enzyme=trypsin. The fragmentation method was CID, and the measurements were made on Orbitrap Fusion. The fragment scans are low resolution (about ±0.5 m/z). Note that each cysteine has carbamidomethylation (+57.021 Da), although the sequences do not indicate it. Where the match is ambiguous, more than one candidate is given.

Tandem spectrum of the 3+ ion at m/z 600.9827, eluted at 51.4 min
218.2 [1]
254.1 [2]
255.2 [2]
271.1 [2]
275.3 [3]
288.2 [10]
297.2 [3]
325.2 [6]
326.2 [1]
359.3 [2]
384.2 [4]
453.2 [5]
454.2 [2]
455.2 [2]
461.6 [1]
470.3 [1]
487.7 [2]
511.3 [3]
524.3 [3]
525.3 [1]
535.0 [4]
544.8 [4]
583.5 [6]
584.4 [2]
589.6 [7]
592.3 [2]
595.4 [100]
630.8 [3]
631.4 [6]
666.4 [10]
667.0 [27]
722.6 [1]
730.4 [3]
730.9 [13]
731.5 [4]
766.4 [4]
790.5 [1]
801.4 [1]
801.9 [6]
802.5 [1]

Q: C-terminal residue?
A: Lysine, i.e. K.

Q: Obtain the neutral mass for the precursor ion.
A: By the relation M = (m/z − 1.00728) × 3, M is 1799.926 Da.

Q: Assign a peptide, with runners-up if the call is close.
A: QAAAQAATQVAGTELDKK
Estimated probability: 99%
Runners-up: nothing close

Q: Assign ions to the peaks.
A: 275.3 (y2 +KK), 544.8 (y10++), 630.8 (y12++ +AT), 666.4 (y13++ +A), 730.4 (y14++ +Q), 254.1 (b3-NH3), 325.2 (b4-NH3), 453.2 (b5-NH3), 524.3 (b6-NH3), 454.2 (b5-NH3 isotope), 525.3 (b6-NH3 isotope)

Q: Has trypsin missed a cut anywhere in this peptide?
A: Yes, 1; the enzyme did not cut after K17.